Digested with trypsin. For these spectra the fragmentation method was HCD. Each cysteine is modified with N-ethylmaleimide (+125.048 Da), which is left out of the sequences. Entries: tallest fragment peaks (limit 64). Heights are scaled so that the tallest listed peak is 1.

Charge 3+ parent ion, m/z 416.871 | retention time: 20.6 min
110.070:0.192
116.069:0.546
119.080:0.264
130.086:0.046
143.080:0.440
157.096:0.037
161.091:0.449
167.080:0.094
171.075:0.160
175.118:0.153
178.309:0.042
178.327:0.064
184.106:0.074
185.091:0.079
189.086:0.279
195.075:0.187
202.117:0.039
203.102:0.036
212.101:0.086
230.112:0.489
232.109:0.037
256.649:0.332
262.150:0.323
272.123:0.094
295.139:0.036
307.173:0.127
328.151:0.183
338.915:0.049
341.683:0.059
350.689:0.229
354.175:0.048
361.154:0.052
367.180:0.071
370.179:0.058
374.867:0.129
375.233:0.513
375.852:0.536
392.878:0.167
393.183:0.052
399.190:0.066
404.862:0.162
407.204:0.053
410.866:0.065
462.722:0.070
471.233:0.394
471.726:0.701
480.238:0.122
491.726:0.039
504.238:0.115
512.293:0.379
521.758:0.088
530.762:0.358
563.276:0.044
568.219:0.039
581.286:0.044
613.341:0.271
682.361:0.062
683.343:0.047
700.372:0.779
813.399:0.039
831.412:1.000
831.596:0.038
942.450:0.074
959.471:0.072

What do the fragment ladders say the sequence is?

Given a precursor m/z of 416.871 and a charge of 3+, the neutral mass equals 1247.591 Da.

The y ladder begins at 19.018 (water plus a proton) and is read from the C-terminus:
y1 175.118: +156.100 = R
y2 262.150: +87.032 = S
y3 375.233: +113.083 = L/I
y4 512.293: +137.060 = H
y5 613.341: +101.048 = T
y6 700.372: +87.031 = S
y7 831.412: +131.040 = M
y8 959.471: +128.059 = Q
Last y ion to whole peptide (MH+): 289.13 = an unresolved gap

Putting the steps together: [289.13]QMSTHLSR. This is not a full sequence. Read L as L or I.

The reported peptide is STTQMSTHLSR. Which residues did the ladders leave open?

STT accounts for the 289.13 gap (calc. 289.127).
Whole peptide: calculated 1247.593 Da, measured 1247.591.

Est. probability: 0.99
Explained peaks: 175.118: y1, 262.150: y2, 375.233: y3, 512.293: y4, 256.649: y4 2+, 613.341: y5, 307.173: y5 2+, 700.372: y6, 350.689: y6 2+, 831.412: y7, 959.471: y8, 480.238: y8 2+, 530.762: y9 2+, 354.175: y9 3+, 581.286: y10 2+, 189.086: b2, 682.361: y6-H2O, 683.343: y6-NH3, 341.683: y6-H2O 2+, 813.399: y7-H2O, 407.204: y7-H2O 2+, 942.450: y8-NH3, 471.233: y8-H2O 2+, 471.726: y8-NH3 2+, 521.758: y9-H2O 2+, 171.075: b2-H2O, 272.123: b3-H2O, 161.091: a2, 410.866: p-H2O 3+, 185.091: int(TT-H2O), 202.117: int(TQ-CO), 203.102: int(TT), 212.101: int(TQ-H2O), 230.112: int(TQ), 361.154: int(TQM), 110.070: imm(H)